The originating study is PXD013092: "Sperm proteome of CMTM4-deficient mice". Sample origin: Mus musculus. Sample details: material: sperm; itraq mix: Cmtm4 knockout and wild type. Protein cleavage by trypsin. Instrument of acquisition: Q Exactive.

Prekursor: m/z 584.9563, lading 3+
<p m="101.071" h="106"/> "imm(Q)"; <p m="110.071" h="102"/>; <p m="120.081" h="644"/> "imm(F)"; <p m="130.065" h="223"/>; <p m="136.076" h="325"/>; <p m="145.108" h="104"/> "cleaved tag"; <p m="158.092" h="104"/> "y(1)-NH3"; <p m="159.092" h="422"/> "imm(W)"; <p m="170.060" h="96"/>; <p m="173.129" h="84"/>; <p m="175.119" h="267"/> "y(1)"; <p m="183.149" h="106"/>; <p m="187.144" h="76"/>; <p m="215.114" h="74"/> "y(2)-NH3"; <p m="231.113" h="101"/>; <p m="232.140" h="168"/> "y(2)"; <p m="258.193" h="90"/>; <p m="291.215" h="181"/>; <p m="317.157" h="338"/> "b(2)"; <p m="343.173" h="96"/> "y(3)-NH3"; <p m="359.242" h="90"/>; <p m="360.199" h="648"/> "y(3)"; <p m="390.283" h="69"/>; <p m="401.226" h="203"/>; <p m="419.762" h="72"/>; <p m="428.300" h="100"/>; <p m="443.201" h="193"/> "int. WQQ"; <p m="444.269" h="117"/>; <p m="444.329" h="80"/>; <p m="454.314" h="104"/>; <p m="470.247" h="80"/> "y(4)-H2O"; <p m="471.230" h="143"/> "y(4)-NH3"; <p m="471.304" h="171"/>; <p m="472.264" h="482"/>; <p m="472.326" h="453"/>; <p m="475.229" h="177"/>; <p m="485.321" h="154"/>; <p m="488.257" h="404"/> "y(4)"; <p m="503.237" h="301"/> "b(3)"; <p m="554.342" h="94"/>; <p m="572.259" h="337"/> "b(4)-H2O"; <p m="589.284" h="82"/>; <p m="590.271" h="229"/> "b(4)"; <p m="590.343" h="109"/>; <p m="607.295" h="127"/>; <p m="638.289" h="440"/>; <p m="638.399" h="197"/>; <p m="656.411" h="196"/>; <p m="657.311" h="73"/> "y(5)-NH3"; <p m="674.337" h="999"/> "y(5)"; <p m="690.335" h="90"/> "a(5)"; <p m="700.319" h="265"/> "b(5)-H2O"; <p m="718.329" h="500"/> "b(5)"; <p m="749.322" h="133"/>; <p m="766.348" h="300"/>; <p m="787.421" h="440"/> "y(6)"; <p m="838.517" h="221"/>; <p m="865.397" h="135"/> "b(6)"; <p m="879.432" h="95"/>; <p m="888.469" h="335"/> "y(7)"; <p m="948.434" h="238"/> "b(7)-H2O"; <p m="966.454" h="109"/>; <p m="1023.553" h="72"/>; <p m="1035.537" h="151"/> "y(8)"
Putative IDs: {"[+144.1021]-GDWSQFTLWQQGR": "firm, 99%"}
Modified residues: an iTRAQ 4-plex tag on the N-terminus; Calculated monoisotopic mass: 1751.8502 Da; Matched intensity: 57%; Protein match: Aspartyl/asparaginyl beta-hydroxylase (Asph, Q8BSY0); Protein positions: 606-618; Organism: Mus musculus; Neutral mass: 1751.847 Da